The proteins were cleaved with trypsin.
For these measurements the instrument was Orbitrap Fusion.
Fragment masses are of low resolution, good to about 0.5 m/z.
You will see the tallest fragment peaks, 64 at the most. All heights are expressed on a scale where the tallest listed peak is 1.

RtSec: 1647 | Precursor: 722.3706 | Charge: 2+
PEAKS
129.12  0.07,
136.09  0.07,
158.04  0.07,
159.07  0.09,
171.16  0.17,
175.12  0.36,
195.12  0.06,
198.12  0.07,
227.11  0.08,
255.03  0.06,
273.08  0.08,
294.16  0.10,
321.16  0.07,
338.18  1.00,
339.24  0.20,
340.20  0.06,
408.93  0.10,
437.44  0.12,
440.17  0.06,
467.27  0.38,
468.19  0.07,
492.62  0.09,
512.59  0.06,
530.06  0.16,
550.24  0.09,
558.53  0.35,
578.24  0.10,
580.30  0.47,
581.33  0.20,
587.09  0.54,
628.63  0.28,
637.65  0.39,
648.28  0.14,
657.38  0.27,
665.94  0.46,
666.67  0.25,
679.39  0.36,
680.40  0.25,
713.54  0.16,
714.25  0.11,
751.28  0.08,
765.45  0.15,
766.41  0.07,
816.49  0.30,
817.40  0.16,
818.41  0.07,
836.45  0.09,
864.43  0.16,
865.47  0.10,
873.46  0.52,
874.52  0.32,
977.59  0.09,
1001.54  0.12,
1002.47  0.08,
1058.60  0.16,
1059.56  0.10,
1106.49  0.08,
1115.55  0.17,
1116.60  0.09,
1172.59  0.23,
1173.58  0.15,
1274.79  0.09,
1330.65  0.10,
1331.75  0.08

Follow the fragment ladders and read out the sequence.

For the precursor at m/z 722.3706 in charge state 2+, the neutral mass is 1442.727 Da.

The y ions, taken from the C-terminus, build up from water plus a proton (19.018):
y1 175.12: +156.10 = R
y2 338.18: +163.06 = Y
y3 467.27: +129.09 = E
y4 580.30: +113.03 = L/I
y5 679.39: +99.09 = V
y6 816.49: +137.10 = H
y7 873.46: +56.97 = G
y8 1001.54: +128.08 = K/Q
y9 1058.60: +57.06 = G
y10 1115.55: +56.95 = G
y11 1172.59: +57.04 = G
y13 1330.65: +158.06 = possibly A + S, or G + T (order not shown)
MH+ exceeds the last y ion by 113.08, corresponding to L/I

Reading the b ions from the N-terminus, with a proton (1.007) as the start:
b2 171.16: +170.15 = possibly A + V, or G + L/I (order not shown)
b 765.45: +594.29 = a gap (residues unknown)
b 864.43: +98.98 = V
b 977.59: +113.16 = L/I
b 1106.49: +128.90 = E
Interval from the last b ion to the full peptide (MH+ less H2O): 319.23 = possibly R + Y (order not shown)

Across the two ladders, b 171.16 to the complement of y 1330.65: 57.07 = G
Across the two ladders, b 171.16 to the complement of y 1172.59: 100.99 = T

The matched peptide is IGTGGGQGHVIEYR, calculated mass 1442.727 Da. The ladders do not distinguish L from I or K from Q.

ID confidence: confident
Ion assignments: imm(Y) (136.09), y(1)-NH3 (158.04), b(2) (171.16), y(1) (175.12), y(2)-NH3 (321.16), y(2) (338.18), y(7) 2+ (437.44), y(3) (467.27), y(3) isotope (468.19), y(9) 2+ (530.06), y(10) 2+ (558.53), y(4) (580.30), y(4) isotope (581.33), y(11) 2+ (587.09), y(12) 2+ (637.65), y(13) 2+ (665.94), y(5) (679.39), parent-H2O 2+ (713.54), b(9) (765.45), b(9) isotope (766.41), y(6) (816.49), y(6) isotope (817.40), a(10) (836.45), b(10) (864.43), b(10) isotope (865.47), y(7) (873.46), y(7) isotope (874.52), b(11) (977.59), y(8) (1001.54), y(8) isotope (1002.47), y(9) (1058.60), y(9) isotope (1059.56), b(12) (1106.49), y(10) (1115.55), y(10) isotope (1116.60), y(11) (1172.59), y(11) isotope (1173.58), y(13) (1330.65), y(13) isotope (1331.75)